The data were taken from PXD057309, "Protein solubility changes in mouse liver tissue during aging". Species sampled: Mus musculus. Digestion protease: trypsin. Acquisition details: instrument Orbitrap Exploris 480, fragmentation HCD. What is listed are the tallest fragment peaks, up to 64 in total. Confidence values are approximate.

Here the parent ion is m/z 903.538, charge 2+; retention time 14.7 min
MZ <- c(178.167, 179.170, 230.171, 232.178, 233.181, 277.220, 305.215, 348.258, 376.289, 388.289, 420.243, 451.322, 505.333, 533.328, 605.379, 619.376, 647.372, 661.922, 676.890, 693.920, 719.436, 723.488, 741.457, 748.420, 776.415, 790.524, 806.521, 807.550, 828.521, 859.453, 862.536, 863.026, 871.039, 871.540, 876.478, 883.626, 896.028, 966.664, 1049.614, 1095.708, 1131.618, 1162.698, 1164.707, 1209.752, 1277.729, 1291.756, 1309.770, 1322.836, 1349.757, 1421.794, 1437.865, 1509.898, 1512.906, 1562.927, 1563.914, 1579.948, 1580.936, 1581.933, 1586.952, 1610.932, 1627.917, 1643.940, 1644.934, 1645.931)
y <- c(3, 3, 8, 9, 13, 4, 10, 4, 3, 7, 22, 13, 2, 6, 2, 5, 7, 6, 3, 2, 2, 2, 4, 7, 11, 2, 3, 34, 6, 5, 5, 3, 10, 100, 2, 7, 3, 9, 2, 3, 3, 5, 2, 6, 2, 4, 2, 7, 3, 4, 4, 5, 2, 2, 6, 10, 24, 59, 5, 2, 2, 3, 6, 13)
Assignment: (tmtpro)-DINEM(ox)K(tmtpro)K(tmtpro), probability 0.90
PTMs: a TMTpro tag on the N-terminus, oxidation on M5, a TMTpro tag on K6 and a TMTpro tag on K7; Theoretical neutral mass: 1805.0539 Da; Bonds covered: 6 of 6; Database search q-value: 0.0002
Fragment ions: 451.322 y1, 883.626 y2, 693.920 y6^2, 420.243 b1, 533.328 b2, 647.372 b3, 776.415 b4, 966.664 y3-64, 1095.708 y4-64, 1209.752 y5-64, 1322.836 y6-64, 661.922 y6-64^2, 859.453 b5-64, 1291.756 b6-64, 505.333 a2, 619.376 a3, 748.420 a4, 871.540 precursor-64^2, 305.215 tag ion